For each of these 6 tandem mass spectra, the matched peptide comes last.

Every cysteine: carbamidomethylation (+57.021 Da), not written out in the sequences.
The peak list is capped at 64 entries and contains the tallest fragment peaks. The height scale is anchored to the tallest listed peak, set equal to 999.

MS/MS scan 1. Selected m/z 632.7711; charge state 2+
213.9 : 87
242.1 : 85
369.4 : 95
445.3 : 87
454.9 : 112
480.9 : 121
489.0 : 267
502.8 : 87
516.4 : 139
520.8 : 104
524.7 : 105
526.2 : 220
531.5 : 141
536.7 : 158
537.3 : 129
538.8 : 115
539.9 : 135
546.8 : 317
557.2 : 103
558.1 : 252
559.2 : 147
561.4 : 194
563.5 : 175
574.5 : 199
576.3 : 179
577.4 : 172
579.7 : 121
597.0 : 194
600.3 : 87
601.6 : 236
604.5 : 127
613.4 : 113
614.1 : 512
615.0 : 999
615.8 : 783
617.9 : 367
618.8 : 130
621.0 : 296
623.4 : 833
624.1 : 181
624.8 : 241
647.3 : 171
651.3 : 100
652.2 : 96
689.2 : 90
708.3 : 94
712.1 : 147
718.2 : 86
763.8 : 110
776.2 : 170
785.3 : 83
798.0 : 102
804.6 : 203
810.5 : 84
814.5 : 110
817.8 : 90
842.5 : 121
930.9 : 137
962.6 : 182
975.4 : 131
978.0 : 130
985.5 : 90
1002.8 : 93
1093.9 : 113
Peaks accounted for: 489.0 is b4 or y4, 576.3 is y5, 617.9 is b5, 618.8 is b5+i, 623.4 is precursor-H2O(2+), 647.3 is y6, 689.2 is b6, 776.2 is b7 or y7
Hits: {"[Acetyl]-MEEGEASQDVK": "90%"}
Formula: C50H81N13O23S
Matched intensity: 19%
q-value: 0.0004
Stretches of unproven order: M1-E5, S7-K11

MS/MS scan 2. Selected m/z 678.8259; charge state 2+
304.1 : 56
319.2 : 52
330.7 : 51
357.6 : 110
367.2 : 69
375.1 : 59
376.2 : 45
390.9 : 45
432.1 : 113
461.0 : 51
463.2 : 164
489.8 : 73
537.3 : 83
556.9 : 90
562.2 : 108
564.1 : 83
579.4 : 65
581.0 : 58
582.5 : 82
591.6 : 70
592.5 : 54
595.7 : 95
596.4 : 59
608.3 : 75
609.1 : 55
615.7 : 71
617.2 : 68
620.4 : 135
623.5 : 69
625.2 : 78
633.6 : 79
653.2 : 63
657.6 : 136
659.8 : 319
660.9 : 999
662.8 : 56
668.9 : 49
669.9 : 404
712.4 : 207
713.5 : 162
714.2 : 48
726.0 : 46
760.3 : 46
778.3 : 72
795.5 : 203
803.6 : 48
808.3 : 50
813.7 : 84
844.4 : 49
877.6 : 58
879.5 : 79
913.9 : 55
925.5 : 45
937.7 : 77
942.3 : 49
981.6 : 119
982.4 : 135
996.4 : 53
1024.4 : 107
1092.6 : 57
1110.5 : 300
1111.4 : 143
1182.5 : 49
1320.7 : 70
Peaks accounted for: 376.2 is b3, 432.1 is y4, 463.2 is a4, 562.2 is b5, 579.4 is y5, 620.4 is y11-H2O(2+), 669.9 is precursor-H2O(2+), 760.3 is b7-H2O, 778.3 is b7, 795.5 is y7, 925.5 is b8, 981.6 is y9, 1024.4 is b9, 1110.5 is y10, 1111.4 is y10+i, 1182.5 is b11
Hits: {"VFEDADTFVASR": "99%"}
Formula: C60H89N15O21
Matched intensity: 31%
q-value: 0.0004
Stretches of unproven order: V1-F2, D4-A5, D6-T7, A10-S11

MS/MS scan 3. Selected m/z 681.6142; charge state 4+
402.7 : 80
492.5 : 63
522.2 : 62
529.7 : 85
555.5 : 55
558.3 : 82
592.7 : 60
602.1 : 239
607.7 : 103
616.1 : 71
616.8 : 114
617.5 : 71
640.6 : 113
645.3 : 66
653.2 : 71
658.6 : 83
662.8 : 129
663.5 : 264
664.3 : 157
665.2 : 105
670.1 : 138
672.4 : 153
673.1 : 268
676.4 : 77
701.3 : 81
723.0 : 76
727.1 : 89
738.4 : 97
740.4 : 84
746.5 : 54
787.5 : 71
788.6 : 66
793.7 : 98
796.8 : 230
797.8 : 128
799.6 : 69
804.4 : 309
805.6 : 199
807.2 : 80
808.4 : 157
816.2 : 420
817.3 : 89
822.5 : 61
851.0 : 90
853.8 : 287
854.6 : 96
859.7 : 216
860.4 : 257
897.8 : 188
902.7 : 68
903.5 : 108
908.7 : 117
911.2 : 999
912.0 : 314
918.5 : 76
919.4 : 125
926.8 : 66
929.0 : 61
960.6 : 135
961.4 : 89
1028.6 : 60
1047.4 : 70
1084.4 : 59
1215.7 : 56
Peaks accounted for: 402.7 is y7(2+), 492.5 is b9(2+), 658.6 is y12(2+), 664.3 is b6-H2O, 676.4 is y6, 740.4 is b14(2+), 796.8 is b15(2+), 804.4 is y7, 853.8 is b16(2+), 903.5 is y8, 911.2 is b17(2+), 960.6 is b18(2+)
Hits: {"DIKPEVATEEAKPALIDVQEDTAIK": "99%"}
Formula: C119H199N29O43
Matched intensity: 30%
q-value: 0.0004
Stretches of unproven order: D1-E9, E10-P13, E20-K25

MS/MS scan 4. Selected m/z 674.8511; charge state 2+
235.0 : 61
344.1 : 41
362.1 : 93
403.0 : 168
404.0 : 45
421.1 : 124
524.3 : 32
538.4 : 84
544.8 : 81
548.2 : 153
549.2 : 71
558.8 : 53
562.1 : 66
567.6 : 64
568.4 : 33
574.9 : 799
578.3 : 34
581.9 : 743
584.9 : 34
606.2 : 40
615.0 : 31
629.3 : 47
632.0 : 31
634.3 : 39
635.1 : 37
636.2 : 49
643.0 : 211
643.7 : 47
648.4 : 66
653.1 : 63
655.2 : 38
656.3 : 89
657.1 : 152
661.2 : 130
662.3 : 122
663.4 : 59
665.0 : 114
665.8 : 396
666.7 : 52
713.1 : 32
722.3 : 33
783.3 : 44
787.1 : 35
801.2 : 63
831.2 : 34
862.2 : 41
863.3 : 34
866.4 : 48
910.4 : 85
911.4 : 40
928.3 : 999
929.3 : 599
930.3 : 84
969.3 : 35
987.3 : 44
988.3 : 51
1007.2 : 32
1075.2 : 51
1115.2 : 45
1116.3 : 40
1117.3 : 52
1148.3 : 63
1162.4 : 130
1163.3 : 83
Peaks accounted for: 344.1 is y4-H2O, 362.1 is y4, 403.0 is b4-H2O, 404.0 is b4-H2O+i, 421.1 is b4, 538.4 is y10(2+), 548.2 is y5, 549.2 is y5+i, 574.9 is b6, 581.9 is y11(2+), 661.2 is y6, 665.8 is precursor-H2O(2+), 783.3 is b8-H2O, 801.2 is b8, 831.2 is y8, 910.4 is y9-H2O, 928.3 is y9, 929.3 is y9+i, 969.3 is b9-H2O, 987.3 is b9, 1162.4 is y11, 1163.3 is y11+i
Hits: {"SVSM[Oxidation]PGLLWGASK": "99%"}
Formula: C60H97N15O18S
Matched intensity: 67%
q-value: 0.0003
Stretches of unproven order: S1-V2, G10-K13

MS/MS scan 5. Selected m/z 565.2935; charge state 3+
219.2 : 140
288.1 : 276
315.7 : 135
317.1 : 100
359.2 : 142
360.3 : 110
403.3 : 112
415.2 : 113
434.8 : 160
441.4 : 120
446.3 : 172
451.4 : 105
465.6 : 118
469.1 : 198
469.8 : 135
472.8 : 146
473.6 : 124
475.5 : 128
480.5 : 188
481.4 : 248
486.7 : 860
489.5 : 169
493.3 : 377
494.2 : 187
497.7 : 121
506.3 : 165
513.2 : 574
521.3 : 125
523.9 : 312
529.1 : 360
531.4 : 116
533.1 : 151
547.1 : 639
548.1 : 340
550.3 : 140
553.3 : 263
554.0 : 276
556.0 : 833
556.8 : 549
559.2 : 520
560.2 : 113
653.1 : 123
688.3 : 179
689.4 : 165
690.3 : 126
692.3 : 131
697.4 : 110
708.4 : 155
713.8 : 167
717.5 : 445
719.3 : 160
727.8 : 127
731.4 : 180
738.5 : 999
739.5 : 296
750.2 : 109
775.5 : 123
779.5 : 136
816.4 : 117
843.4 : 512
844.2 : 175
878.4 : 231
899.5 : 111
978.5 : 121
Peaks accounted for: 219.2 is b2, 317.1 is y3, 446.3 is y4, 489.5 is b9(2+), 523.9 is b10-H2O(2+), 533.1 is b10(2+), 717.5 is y7, 731.4 is b7-H2O, 738.5 is y14(2+), 816.4 is y8, 878.4 is b8
Hits: {"AFTEDGKEVSAIEGLK": "99%"}
Formula: C74H120N18O27
Matched intensity: 20%
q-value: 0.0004
Stretches of unproven order: A1-F2, T3-E8, A11-I12, G14-K16

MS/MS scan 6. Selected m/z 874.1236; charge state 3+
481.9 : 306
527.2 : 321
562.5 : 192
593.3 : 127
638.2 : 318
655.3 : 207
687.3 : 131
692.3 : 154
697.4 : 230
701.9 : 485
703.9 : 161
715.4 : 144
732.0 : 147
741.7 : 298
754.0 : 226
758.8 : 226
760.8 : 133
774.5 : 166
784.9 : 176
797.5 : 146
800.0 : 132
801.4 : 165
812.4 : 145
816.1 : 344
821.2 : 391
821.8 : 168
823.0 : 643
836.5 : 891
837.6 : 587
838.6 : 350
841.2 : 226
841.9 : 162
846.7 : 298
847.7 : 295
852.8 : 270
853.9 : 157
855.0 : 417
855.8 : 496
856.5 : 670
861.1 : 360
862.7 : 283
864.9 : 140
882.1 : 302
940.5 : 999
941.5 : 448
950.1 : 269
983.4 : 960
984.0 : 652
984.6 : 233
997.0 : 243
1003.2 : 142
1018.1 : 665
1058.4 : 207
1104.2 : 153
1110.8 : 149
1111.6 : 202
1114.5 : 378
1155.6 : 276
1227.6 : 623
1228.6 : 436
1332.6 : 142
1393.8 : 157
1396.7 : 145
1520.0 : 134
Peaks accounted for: 527.2 is b5, 655.3 is b6, 697.4 is y14(2+), 741.7 is y21(3+), 754.0 is y15(2+), 823.0 is y23(3+), 841.2 is b16(2+), 940.5 is y9, 941.5 is y9+i, 983.4 is y19(2+), 1111.6 is y21(2+), 1114.5 is b10, 1227.6 is b11, 1228.6 is b11+i, 1393.8 is y14
Hits: {"GPPM[Oxidation]QQPSQFLPAATLPTASKPPSR": "90%"}
Formula: C116H186N32O35S
Matched intensity: 32%
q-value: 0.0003
Stretches of unproven order: G1-P2, P3-M4, P7-F10, P12-L16, P17-R25

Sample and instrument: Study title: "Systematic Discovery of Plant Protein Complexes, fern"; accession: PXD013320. This one is from Ceratopteris richardii. The protein sample was treated with trypsin for digestion. Instrument of acquisition: Orbitrap Fusion. MS2 resolution: low (0.5 m/z tolerance).